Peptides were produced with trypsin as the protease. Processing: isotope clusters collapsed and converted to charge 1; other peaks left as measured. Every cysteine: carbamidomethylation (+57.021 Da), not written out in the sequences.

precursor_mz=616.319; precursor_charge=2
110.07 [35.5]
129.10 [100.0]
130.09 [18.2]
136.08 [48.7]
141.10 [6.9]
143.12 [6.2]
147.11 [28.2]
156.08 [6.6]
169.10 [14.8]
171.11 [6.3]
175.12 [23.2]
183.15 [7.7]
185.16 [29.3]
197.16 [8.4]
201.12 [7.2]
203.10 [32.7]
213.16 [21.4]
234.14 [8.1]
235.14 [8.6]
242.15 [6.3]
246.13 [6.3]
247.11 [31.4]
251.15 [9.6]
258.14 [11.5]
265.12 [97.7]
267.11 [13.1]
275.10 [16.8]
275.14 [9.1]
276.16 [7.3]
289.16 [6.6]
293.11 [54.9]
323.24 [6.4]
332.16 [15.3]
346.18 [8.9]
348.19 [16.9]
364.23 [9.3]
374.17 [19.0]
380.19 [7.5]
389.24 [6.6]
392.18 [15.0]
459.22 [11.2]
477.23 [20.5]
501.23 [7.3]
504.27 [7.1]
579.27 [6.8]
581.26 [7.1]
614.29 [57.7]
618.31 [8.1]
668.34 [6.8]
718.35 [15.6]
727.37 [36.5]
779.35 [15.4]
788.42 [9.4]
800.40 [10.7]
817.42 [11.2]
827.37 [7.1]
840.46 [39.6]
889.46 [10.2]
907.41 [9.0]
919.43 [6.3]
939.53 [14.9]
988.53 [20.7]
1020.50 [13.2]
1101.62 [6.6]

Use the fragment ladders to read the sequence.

The neutral mass is 1230.623 Da for the 2+ precursor at m/z 616.319.

With water plus a proton (19.018) as the starting point, the y ladder from the C-terminus reads:
y1 147.11: +128.09 = K
y2 234.14: +87.03 = S
y3 348.19: +114.05 = N
y4 477.23: +129.04 = E
y5 614.29: +137.06 = H
y6 727.37: +113.08 = L/I
y7 840.46: +113.09 = L/I
y8 939.53: +99.07 = V
Delta (MH+ - last y): 292.10 = a gap that fits E + Y (order open)

b ladder (N-terminus first), start = proton (1.007):
b2 293.11: +292.10 = a gap that fits E + Y (order open)
b3 392.18: +99.07 = V

Putting the steps together: <gap 292.10>VLLHENSK. This is not a full sequence. L stands for leucine or isoleucine, which have the same mass.

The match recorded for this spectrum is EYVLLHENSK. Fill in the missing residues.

292.10 Da is EY, whose residues add up to 292.106.
The peptide's calculated mass is 1230.624 Da.

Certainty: very high, 99%
Annotated peaks: [(147.11, "y1"), (234.14, "y2"), (348.19, "y3"), (477.23, "y4"), (614.29, "y5"), (727.37, "y6"), (840.46, "y7"), (939.53, "y8"), (293.11, "b2"), (392.18, "b3"), (129.10, "y1-H2O"), (130.09, "y1-NH3"), (459.22, "y4-H2O"), (275.10, "b2-H2O"), (374.17, "b3-H2O"), (265.12, "a2"), (185.16, "internal VL-CO"), (213.16, "internal VL"), (251.15, "internal LH"), (267.11, "internal HE"), (364.23, "internal LLH"), (380.19, "internal LHE"), (110.07, "immonium H"), (136.08, "immonium Y")]